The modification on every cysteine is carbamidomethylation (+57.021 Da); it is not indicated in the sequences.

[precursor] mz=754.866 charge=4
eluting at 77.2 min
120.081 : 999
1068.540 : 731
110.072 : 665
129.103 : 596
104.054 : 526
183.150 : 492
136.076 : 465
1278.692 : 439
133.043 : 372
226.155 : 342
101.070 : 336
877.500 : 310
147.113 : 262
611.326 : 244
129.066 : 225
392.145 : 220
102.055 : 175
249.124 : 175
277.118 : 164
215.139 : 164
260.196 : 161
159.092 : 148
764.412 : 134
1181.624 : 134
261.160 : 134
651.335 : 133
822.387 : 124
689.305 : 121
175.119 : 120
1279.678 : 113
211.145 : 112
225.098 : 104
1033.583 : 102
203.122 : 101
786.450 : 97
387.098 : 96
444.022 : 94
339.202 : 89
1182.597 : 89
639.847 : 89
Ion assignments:
y_1	175.119
y_5	611.326
y_10	1068.540
y_11	1181.624
y_12	1278.692
y_12²⁺	639.847
b_2	225.098
b_11²⁺	689.305
internal GA	129.066
internal PI-CO	183.150
internal PI	211.145
internal PIGA	339.202
imm Q	101.070
imm E	102.055
imm M	104.054
imm H	110.072
imm F	120.081
imm Y	136.076
Candidate sequences:
  HSDNKIDFQEYMVMPIGAESIHEAVR [0.90]
Modified residues: none
Chemical formula: C131H202N36O42S2
Explained intensity: 59%
Observed mass: 3015.435 Da

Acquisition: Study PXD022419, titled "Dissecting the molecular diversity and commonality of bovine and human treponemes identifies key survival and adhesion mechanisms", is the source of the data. Experimental condition: material: cell pellet. The peptides come from proteins digested with trypsin. Instrument | Q Exactive.